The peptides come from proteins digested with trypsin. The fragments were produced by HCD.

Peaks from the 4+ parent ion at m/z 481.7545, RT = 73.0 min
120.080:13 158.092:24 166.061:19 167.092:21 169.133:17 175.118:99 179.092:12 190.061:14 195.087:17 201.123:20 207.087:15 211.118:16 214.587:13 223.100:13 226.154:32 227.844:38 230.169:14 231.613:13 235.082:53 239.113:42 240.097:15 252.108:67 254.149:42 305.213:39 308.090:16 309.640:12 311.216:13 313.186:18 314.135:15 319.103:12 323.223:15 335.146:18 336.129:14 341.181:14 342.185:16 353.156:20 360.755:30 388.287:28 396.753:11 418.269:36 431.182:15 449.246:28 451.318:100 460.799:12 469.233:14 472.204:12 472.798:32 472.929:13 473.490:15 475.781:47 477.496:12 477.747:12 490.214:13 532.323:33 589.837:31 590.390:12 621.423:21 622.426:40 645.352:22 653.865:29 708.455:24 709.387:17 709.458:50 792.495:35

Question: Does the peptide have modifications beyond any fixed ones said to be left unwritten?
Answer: Yep: a TMTpro tag on K12.

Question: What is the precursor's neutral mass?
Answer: 1922.989 Da [(m/z − 1.00728) × 4].

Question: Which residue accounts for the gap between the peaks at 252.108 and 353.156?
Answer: Subtraction gives 101.048, which matches the residue mass of threonine (T) (101.048).

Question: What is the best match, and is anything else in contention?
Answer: NHTHQQDIDDLK[+304.2071]R
Confidence in the match: 99%

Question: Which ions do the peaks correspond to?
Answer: 158.092: y1-17 | 175.118: y1 | 235.082: b2-17 | 252.108: b2 | 305.213: whole tag | 309.640: b5^2 | 335.146: b3-18 | 336.129: b3-17 | 353.156: b3 | 360.755: y3^2 | 418.269: y4^2 | 431.182: b7^2 | 472.204: b4-18 | 475.781: y5^2 | 477.496: p-17^4 | 477.747: p-17^4+i | 490.214: b4 | 532.323: y6^2 | 589.837: y7^2 | 590.390: y2-17 | 645.352: y8-17^2 | 653.865: y8^2 | 709.387: y9-17^2

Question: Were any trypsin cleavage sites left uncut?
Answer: 1 altogether: after K12.

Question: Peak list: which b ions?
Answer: b2, b3, b4, b5 and b7.

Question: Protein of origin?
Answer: Protein max (MAX, P61244), residues 78 to 90.

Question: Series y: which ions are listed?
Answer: y1, y3, y4, y5, y6, y7 and y8.